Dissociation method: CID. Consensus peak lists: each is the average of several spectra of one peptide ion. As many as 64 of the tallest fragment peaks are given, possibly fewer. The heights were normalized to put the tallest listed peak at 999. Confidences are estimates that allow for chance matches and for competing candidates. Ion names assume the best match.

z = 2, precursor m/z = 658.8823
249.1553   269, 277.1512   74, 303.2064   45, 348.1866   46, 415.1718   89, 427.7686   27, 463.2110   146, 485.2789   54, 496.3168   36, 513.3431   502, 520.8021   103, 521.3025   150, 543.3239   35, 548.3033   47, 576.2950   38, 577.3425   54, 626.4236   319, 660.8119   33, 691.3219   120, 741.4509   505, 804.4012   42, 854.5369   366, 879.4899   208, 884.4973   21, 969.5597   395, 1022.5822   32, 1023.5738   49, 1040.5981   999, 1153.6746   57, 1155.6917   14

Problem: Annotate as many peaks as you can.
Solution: y9 (1040.5981) | y6 (741.4509) | y4 (513.3431) | y8 (969.5597) | y7 (854.5369) | y5 (626.4236) | a2 (249.1553) | b4 (463.2110) | b6 (691.3219) | y9++ (520.8021) | int ADLD (415.1718) | b2 (277.1512) | y10 (1153.6746) | y8++ (485.2789) | y10++ (577.3425) | y9-NH3 (1023.5738) | a5 (548.3033) | b3 (348.1866) | y2 (303.2064) | b7 (804.4012) | b5 (576.2950) | y4-NH3 (496.3168) | y9-H2O (1022.5822) | y7++ (427.7686)

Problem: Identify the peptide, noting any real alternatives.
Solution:
  YIADLDIPIKR: confident, 99%